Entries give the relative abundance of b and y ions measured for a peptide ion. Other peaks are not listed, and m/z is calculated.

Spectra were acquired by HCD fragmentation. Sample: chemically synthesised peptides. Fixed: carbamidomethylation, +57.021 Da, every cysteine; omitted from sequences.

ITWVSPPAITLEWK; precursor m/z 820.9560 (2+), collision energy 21
147.113 15 y1
215.139 53 b2
333.192 41 y2
401.218 276 b3
462.235 20 y3
479.274 4 y8^2
500.287 348 b4
527.800 88 y9^2
571.316 72 y10^2
575.319 14 y4
587.319 300 b5
620.850 2 y11^2
676.366 47 y5
684.372 20 b6
713.890 330 y12^2
764.414 46 y13^2
781.424 3 b7
789.451 14 y6
852.461 9 b8
860.488 5 y7
957.540 59 y8
965.545 21 b9
1054.593 999 y9
1066.593 6 b10
1141.625 919 y10
1179.677 5 b11
1240.694 198 y11
1308.720 13 b12
1426.773 46 y12
1494.799 5 b13
1527.821 3 y13

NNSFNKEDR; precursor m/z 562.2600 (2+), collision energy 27
175.119 519 y1
229.093 778 b2
290.146 670 y2
316.125 205 b3
404.701 44 y6^2
419.188 354 y3
448.217 596 y7^2
463.194 36 b4
505.239 928 y8^2
547.283 217 y4
577.237 40 b5
661.326 482 y5
705.331 38 b6
808.395 656 y6
834.374 268 b7
895.427 999 y7
949.401 285 b8
1009.470 44 y8

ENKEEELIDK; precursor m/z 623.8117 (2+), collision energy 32
147.113 741 y1
244.093 294 b2
262.140 999 y2
375.224 260 y3
488.308 160 y4
501.230 198 b4
502.269 256 y8^2
559.290 232 y9^2
746.393 291 y6
872.400 166 b7
875.436 556 y7
1003.531 221 y8

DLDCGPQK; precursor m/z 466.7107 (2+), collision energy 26
147.113 97 y1
229.118 195 b2
275.171 11 y2
295.142 12 y5^2
344.145 90 b3
352.655 22 y6^2
372.224 52 y3
409.197 41 y7^2
429.246 152 y4
504.176 25 b4
561.197 20 b5
589.276 253 y5
704.303 999 y6
786.309 18 b7
817.387 59 y7

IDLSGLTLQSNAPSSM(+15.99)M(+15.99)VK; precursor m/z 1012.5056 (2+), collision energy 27
229.118 113 b2
486.256 384 b5
599.340 124 b6
700.388 251 b7
811.369 999 y7
882.406 285 y8
996.449 215 y9
1083.481 614 y10
1211.539 462 y11
1213.642 150 b12
1324.624 316 y12
1425.671 550 y13

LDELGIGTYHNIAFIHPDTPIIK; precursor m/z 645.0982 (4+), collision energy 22
147.113 18 y1
229.118 421 b2
260.197 6 y2
358.161 316 b3
392.234 24 y7^2
460.764 16 y8^2
471.245 140 b4
528.266 44 b5
539.303 13 y14^3
550.275 6 b10^2
571.381 9 y5
590.840 7 y10^2
593.658 21 y15^3
598.977 15 b16^3
607.296 5 b11^2
626.358 21 y11^2
627.340 62 y16^3
631.328 10 b17^3
641.350 137 b6
646.348 435 y17^3
663.838 10 b12^2
682.900 8 y12^2
684.042 139 y18^3
698.372 18 b7
703.049 999 y19^3
739.922 16 y13^2
740.744 356 y20^3
783.461 47 y7
783.758 550 y21^3
808.451 10 y14^2
822.101 323 y22^3
889.983 10 y15^2
920.520 6 y8
940.507 4 y16^2
969.018 17 y17^2
1054.070 5 y19^2
1159.594 7 b21^2

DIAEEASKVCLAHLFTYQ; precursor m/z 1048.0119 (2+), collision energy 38
147.076 351 y1
229.118 999 b2
300.155 310 b3
310.140 144 y2
429.198 151 b4
558.241 85 b5
558.256 85 y4
629.278 49 b6
712.846 143 b13^2
716.310 48 b7
769.388 52 b14^2
769.395 52 y13^2
808.399 77 y6
943.473 111 b9
1103.504 41 b10
1287.625 92 b12

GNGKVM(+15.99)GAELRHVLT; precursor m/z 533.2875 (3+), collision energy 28
120.066 184 y1
172.072 54 b2
229.093 17 b3
233.150 180 y2
369.735 47 y6^2
469.277 17 y4
469.775 12 y8^2
498.285 21 y9^2
565.293 69 b11^2
571.803 37 y10^2
603.292 19 b6
621.337 144 y11^2
633.822 930 b12^2
660.313 25 b7
683.356 999 b13^2
685.385 29 y12^2
713.895 181 y13^2
738.462 33 y6
739.898 218 b14^2
860.393 18 b9
867.505 38 y7

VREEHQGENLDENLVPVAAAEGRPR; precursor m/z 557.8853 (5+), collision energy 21
243.151 2 y4^2
272.172 2 y2
341.861 128 y10^3
374.884 12 y11^3
378.709 2 y7^2
414.228 18 y8^2
436.537 3 b11^3
463.762 11 y9^2
479.552 9 b12^3
483.225 2 b8^2
485.294 3 y4
512.288 999 y10^2
517.566 33 b13^3
540.247 20 b9^2
555.261 54 b14^3
561.823 65 y11^2
588.283 13 b15^3
596.789 18 b10^2
614.337 1 y5
618.365 12 y12^2
651.321 4 b5
654.302 39 b11^2
675.386 10 y13^2
685.374 1 y6
718.824 44 b12^2
739.907 3 y14^2
775.845 282 b13^2
779.379 1 b6
827.448 2 y8
832.387 269 b14^2
881.921 36 b15^2
1192.571 1 b10

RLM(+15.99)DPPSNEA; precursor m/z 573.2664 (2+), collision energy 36
219.098 19 y2
270.192 21 b2
315.157 76 b5^2
333.140 15 y3
363.684 12 b6^2
407.200 8 b7^2
417.228 85 b3
464.221 9 b8^2
517.225 25 y5
528.743 42 b9^2
532.255 999 b4
614.278 62 y6
629.308 462 b5
813.392 120 b7
927.435 171 b8
1056.478 5 b9

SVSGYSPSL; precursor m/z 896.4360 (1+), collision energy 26
187.108 24 b2
219.134 62 y2
274.140 21 b3
316.187 999 y3
331.161 38 b4
403.219 650 y4
494.225 84 b5
566.282 30 y5
581.257 326 b6
623.304 31 y6
678.309 33 b7
710.336 187 y7
765.341 46 b8